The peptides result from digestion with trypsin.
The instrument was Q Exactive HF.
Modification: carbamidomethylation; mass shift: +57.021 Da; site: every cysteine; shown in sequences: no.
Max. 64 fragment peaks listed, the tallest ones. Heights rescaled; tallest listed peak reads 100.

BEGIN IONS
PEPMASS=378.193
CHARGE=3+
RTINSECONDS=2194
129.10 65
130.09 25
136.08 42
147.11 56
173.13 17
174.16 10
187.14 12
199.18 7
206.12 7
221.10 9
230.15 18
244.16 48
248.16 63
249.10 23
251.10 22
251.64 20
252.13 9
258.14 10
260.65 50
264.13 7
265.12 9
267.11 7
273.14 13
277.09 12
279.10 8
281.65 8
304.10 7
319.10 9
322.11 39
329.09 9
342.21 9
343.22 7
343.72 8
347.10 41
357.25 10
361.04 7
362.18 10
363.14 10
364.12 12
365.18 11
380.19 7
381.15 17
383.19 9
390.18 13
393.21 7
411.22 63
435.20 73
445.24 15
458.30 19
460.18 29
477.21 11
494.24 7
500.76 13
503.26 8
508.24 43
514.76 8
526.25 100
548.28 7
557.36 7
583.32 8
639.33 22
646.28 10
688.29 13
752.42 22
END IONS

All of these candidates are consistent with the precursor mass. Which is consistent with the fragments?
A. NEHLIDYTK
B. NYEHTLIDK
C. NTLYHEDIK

Option A.

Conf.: firm, 99%
Fragment ions:
* 147.11 = y1
* 248.16 = y2
* 411.22 = y3
* 206.12 = y3++
* 526.25 = y4
* 639.33 = y5
* 752.42 = y6
* 445.24 = y7++
* 381.15 = b3
* 494.24 = b4
* 129.10 = y1-H2O
* 130.09 = y1-NH3
* 230.15 = y2-H2O
* 393.21 = y3-H2O
* 508.24 = y4-H2O
* 500.76 = y8-H2O++
* 363.14 = b3-H2O
* 364.12 = b3-NH3
* 477.21 = b4-NH3
* 249.10 = internal EH-H2O
* 251.10 = internal DY-CO
* 265.12 = internal YT
* 267.11 = internal EH
* 279.10 = internal DY
* 362.18 = internal EHL-H2O
* 380.19 = internal EHL
* 136.08 = immonium Y